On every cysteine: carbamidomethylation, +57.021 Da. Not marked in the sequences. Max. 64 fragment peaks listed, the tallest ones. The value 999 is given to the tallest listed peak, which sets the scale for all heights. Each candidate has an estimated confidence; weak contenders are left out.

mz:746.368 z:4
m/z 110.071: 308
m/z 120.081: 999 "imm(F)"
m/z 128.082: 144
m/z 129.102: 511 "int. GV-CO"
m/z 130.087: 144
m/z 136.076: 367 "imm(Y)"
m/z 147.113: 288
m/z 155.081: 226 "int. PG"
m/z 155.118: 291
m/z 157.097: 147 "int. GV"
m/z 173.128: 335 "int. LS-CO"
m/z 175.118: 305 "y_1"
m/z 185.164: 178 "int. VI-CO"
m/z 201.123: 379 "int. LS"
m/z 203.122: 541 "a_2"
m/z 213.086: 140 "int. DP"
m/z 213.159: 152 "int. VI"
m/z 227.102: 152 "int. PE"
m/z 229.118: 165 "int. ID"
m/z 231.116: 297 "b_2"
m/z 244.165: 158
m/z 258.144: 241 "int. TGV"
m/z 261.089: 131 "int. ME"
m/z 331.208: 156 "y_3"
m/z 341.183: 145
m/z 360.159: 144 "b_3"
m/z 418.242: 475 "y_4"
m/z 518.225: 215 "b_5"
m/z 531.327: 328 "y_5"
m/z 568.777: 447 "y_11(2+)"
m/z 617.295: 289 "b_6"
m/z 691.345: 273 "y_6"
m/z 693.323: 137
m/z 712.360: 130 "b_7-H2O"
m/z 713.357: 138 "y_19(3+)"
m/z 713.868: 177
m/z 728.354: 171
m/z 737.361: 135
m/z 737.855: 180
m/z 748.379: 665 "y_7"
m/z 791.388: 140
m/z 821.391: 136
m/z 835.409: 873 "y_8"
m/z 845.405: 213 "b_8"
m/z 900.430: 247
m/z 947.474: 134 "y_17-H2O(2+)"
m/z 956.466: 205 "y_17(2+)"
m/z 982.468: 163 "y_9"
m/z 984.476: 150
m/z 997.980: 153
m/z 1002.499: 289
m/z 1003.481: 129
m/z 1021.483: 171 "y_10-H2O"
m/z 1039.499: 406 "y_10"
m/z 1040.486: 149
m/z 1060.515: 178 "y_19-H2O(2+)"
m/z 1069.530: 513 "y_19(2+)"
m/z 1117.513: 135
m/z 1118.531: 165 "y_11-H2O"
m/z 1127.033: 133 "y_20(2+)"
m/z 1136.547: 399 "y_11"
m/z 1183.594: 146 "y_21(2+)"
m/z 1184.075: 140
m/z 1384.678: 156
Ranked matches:
1) VMETGVIDPEIQRYNTPGFSGCLSGVR, probability 0.99
Molecular formula: C128H204N36O42S2 | Theoretical neutral mass: 2981.4375 Da | Matched intensity: 75% | Residues the ladder does not order: V1-M2, T4-G5, P9-E10, I11-T16, G25-V26

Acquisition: Species listed for the study: Homo sapiens and Mus musculus. The sample: strain: C57BL/6; material: cerebellum; genotype: wild type; extract: whole tissue lysate (8 M urea); method: Orbitrap Exploris 480. Peptides were produced with trypsin as the protease. The technique used to fragment the peptides was HCD.